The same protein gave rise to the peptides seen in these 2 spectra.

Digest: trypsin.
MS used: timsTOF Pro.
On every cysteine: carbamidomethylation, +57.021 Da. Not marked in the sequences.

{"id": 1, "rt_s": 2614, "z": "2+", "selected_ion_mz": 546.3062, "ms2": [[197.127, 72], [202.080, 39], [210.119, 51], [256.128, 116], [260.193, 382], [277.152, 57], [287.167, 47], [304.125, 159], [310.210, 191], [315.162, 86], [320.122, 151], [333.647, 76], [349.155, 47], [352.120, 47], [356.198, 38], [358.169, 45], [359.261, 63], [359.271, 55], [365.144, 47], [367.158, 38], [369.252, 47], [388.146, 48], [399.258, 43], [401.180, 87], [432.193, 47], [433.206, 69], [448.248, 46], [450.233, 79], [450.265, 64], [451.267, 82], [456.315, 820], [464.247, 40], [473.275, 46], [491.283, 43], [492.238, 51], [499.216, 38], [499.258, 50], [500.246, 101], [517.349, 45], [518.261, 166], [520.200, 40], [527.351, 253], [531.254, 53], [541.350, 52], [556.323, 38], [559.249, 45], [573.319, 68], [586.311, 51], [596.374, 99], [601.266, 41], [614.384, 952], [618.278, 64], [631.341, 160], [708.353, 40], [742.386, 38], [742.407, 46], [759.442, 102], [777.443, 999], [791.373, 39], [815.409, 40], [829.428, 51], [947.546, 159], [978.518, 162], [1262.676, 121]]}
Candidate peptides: {"SGGLYSAPVLK": "very high"}
Identified fragments:
m/z 197.127: int. PV
m/z 202.080: b3
m/z 256.128: int. SAP
m/z 260.193: y2
m/z 277.152: int. LY
m/z 287.167: a4
m/z 310.210: int. PVL
m/z 315.162: b4
m/z 359.261: y3
m/z 456.315: y4
m/z 527.351: y5
m/z 596.374: y6-H2O
m/z 614.384: y6
m/z 618.278: b7-H2O
m/z 759.442: y7-H2O
m/z 777.443: y7
m/z 947.546: y9

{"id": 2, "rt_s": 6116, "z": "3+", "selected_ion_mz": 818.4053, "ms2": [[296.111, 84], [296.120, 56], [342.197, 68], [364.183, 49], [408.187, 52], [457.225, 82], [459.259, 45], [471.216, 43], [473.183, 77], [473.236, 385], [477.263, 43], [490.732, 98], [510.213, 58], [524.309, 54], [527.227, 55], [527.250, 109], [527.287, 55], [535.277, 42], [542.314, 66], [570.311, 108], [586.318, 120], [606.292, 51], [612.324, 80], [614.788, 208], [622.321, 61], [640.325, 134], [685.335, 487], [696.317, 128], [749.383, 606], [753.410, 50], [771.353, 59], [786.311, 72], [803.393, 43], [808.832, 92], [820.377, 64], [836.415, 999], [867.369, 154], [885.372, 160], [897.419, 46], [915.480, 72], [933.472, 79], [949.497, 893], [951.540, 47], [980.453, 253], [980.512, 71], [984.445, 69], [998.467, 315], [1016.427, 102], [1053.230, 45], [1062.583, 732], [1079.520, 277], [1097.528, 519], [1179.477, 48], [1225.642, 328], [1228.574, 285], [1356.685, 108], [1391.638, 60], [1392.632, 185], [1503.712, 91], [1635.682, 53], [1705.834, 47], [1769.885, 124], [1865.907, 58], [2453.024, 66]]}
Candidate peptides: {"LVEDLDPDTVMYLISYIYYK": "very high"}
Identified fragments:
m/z 342.197: b3
m/z 364.183: int. ISY
m/z 457.225: b4
m/z 473.183: int. EDLD
m/z 473.236: y3
m/z 527.250: int. SYIY
m/z 542.314: a5
m/z 570.311: b5
m/z 586.318: y4
m/z 685.335: b6
m/z 749.383: y5
m/z 836.415: y6
m/z 897.419: b8
m/z 949.497: y7
m/z 980.453: b9-H2O
m/z 998.467: b9
m/z 1062.583: y8
m/z 1079.520: b10-H2O
m/z 1097.528: b10
m/z 1225.642: y9
m/z 1228.574: b11
m/z 1356.685: y10
m/z 1391.638: b12
m/z 1865.907: y15-H2O

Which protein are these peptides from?
Thyroxine-binding globulin (LOC116057271, A0A8D0AQL3, Sander lucioperca).

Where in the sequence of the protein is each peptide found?
LVEDLDPDTVMYLISYIYYK (209-228), SGGLYSAPVLK (394-404).

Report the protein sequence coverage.
The sequence coverage is 31 of 432 residues, equal to 7%.